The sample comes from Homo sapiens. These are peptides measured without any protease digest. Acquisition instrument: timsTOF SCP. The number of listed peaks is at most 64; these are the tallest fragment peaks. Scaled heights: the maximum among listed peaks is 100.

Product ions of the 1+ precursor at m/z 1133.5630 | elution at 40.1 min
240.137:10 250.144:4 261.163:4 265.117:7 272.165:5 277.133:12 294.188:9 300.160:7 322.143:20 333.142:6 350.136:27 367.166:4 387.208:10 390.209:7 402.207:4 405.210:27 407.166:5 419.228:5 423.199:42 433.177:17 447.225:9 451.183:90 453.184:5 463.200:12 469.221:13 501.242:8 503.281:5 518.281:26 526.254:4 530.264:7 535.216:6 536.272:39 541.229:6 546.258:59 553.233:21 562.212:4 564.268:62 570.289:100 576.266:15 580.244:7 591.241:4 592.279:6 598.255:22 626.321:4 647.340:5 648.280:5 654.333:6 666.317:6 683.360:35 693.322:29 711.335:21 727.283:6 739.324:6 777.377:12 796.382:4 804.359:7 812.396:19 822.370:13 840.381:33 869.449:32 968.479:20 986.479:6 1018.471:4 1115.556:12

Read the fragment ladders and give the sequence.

Neutral mass 1132.556 Da (precursor m/z 1133.5630, 1+).

In the y series, reading runs from the C-terminus and begins at water plus a proton (19.018):
y2 294.188: +275.170 = a gap that may be F + K (this step gives no order)
y4 570.289: +276.101 = a gap that may be E + F (this step gives no order)
y5 683.360: +113.071 = L/I
y6 812.396: +129.036 = E
Delta (MH+ - last y): 321.17 = a gap, not read here

The b-ion series, read from the N-terminus, with a start of 1.007 (one proton):
b2 265.117: +264.110 = a gap that may be T + Y (this step gives no order)
b3 322.143: +57.026 = G
b4 451.183: +129.040 = E
b5 564.268: +113.085 = L/I
b6 711.335: +147.067 = F
b7 840.381: +129.046 = E
b8 968.479: +128.098 = K
Mass difference, last b ion to MH+ minus H2O: 147.07 = F

So far the sequence reads <264.110>GELFEKF, with masses in place of the unread parts. L stands for leucine or isoleucine, which have the same mass.

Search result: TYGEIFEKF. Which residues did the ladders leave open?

264.110: TY, 264.111 by calculation
The peptide's calculated mass is 1132.544 Da.

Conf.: firm, 99%
Assigned peaks:
- int(IF), 261.16
- b2, 265.12
- y2, 294.19
- int(GEI), 300.16
- b3, 322.14
- int(YGE), 350.14
- int(EIF), 390.21
- y3-H2O, 405.21
- b4-H2O, 433.18
- int(GEIF), 447.23
- b4, 451.18
- a5, 536.27
- b5-H2O, 546.26
- b5, 564.27
- y4, 570.29
- y5, 683.36
- b6-H2O, 693.32
- b6, 711.34
- y6, 812.40
- b7-H2O, 822.37
- b7, 840.38
- y7, 869.45
- b8, 968.48
- prec-H2O, 1115.56